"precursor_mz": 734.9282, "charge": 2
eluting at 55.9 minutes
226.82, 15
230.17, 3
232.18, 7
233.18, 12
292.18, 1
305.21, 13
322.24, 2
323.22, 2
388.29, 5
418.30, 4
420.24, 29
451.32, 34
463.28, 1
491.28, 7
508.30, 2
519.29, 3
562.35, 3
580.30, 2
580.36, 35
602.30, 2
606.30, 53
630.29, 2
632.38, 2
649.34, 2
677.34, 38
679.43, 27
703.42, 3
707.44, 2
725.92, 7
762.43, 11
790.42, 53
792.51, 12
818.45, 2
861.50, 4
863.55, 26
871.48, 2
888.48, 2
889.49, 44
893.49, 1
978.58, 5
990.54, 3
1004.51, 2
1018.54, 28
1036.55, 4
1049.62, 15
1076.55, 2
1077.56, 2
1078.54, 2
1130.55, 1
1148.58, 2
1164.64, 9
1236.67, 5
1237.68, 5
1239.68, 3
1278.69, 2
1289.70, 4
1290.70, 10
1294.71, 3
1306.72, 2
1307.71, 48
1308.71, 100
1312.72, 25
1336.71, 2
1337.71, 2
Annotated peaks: cleaved tag (305.21); b1 (420.24); y1 (451.32); a2 (463.28); b2 (491.28); y2-H2O (562.35); y2 (580.36); b3 (606.30); a4 (649.34); b4 (677.34); y3 (679.43); parent-H2O^2 (725.92); a5 (762.43); b5 (790.42); y4 (792.51); a6 (861.50); y5 (863.55); b6-H2O (871.48); b6 (889.49); y6 (978.58); a7 (990.54); b7 (1018.54); y7 (1049.62)
Possible identities: {"[TMTpro]-DADALVEK[TMTpro]": "99%"}
Monoisotopic mass: 1467.8430 Da
Mass error: -0.8 ppm
Residues whose order the peaks leave open: none

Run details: The protein sample was treated with trypsin for digestion. The mass spectrometer was Orbitrap Fusion Lumos.